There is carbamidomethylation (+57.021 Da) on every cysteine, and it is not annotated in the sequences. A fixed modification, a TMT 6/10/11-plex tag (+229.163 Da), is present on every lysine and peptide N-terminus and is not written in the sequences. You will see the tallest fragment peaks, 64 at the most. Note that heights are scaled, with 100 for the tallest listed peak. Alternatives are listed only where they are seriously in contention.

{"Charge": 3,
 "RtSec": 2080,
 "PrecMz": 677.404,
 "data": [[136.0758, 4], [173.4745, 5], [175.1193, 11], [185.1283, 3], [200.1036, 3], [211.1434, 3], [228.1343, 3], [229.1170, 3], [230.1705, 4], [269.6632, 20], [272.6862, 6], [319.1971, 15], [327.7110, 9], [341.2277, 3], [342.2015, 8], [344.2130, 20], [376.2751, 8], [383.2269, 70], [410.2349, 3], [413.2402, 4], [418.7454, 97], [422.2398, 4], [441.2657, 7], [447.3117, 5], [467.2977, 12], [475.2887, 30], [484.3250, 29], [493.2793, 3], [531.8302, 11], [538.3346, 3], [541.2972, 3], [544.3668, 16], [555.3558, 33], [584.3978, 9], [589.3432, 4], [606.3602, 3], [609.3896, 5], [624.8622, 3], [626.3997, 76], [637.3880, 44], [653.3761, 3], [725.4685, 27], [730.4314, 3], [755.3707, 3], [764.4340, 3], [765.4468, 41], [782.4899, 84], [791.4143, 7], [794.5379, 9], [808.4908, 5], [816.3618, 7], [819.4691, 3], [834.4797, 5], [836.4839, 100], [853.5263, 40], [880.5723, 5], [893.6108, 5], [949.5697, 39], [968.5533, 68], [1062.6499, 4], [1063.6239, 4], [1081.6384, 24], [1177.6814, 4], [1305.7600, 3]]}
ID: NPPVQALLDAGVAAPLVR (firm)
PTMs: only the fixed ones
Molecular formula: C89[13C]4H157N24[15N]O25
Intensity explained: 63%
Protein: Importin subunit alpha (CHLRE_02g094350v5, A0A2K3E1G3)
Position in protein: 263-280
Protein's organism: Chlamydomonas reinhardtii
Precursor neutral mass: 2029.190 Da
Residues the ladder does not order: P3-V4, P15-V17
Marked peaks: 836.48 [b6], 782.49 [y8], 626.40 [y6], 968.55 [y10], 637.39 [b4], 765.45 [b5], 853.53 [y9], 949.57 [b7], 484.33 [y4], 725.47 [y7], 1081.64 [y11], 344.21 [b1], 467.30 [y4-NH3], 175.12 [y1], 342.20 [LLD internal], 441.27 [b2], 609.39 [a4], 808.49 [a6], 1062.65 [b8], 413.24 [ALLD internal], 230.17 [cleaved tag], 1063.62 [y11-H2O], 422.24 [PPVQ internal], 1177.68 [b9], 211.14 [PL internal], 185.13 [AL internal], 606.36 [PPVQAL internal], 200.10 [QA internal], 538.33 [y5-NH3], 229.12 [LD internal], 493.28 [PPVQA internal], 228.13 [VQ internal]

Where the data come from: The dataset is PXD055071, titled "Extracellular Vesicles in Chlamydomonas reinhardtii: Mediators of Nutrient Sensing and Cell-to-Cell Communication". Material from Chlamydomonas reinhardtii was analysed. Proteins were cut into peptides with trypsin. Mass spectrometer: Orbitrap Fusion. Fragmentation method: HCD.